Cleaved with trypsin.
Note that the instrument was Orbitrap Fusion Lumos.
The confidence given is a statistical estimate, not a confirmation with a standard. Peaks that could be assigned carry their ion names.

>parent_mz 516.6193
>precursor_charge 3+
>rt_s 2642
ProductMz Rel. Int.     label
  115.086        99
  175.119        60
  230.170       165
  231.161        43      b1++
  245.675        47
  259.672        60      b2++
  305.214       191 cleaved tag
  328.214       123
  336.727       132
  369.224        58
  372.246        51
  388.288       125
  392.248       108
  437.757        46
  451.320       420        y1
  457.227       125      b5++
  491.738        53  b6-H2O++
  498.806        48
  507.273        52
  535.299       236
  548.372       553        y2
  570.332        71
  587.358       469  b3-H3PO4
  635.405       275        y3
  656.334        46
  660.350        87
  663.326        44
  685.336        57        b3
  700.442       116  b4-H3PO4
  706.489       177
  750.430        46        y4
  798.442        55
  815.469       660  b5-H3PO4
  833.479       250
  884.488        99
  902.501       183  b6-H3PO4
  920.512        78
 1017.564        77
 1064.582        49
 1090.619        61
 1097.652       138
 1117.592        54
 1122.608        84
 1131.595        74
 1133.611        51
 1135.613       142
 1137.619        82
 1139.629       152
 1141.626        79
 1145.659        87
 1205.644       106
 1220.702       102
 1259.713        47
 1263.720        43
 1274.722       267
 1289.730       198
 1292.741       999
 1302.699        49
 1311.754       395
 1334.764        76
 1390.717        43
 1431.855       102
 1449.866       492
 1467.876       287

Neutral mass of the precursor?
Evaluating 3 × (m/z − 1.00728) gives 1546.836 Da.

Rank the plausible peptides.
[+304.2071]-RGS[+79.9663]IDSPK[+304.2071]
Reliability: almost certain, 99%